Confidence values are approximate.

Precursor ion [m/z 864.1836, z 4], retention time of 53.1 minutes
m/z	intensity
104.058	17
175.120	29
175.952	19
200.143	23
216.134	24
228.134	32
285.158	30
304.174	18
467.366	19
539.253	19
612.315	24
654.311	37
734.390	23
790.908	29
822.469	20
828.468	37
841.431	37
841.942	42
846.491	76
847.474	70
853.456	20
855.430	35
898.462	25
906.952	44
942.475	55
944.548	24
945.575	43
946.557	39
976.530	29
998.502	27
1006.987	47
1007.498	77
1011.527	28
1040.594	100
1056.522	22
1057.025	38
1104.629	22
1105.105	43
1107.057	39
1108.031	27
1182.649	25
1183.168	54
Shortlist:
- TIVHDLFANTETVEAMTDEALDALKHGEVQR 0.90
Modifications: none
Molecular formula: C148H237N41O52S
Theoretical neutral mass: 3452.6882 Da
Precursor error: +4.9 ppm
Matched intensity: 30%
Cleavages seen: 10 of 30
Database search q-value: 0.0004
Source protein: YfdX protein (C3Y92_06060, A0A4P6HNT1)
Residues: 113-143
Neutral mass: 3452.705 Da
Order taken from the database: T1-N9, T10-E11, D18-L24, K25-Q30
Ions assigned: 942.475 y17++ | 1006.987 y18++ | 906.952 y16++ | 1107.057 y20++ | 1057.025 y19++ isotope | 841.431 y15++ | 285.158 y7+++ | 790.908 y14++ | 175.120 y1 | 1011.527 b9 | 612.315 b11-H2O++ | 1056.522 y19++ | 853.456 y7

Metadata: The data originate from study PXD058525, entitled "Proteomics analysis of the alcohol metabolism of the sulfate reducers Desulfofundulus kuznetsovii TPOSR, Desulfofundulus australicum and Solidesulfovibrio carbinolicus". Sample details: material: cells; genotype: wild type; treatment: electron donor: methanol; dose: 20 mM; medium: sulfate basal medium with cobalt and vitamin B12; time: mid-exponential phase. The protease used was trypsin. Spectra from Orbitrap Exploris 480, fragmentation method HCD.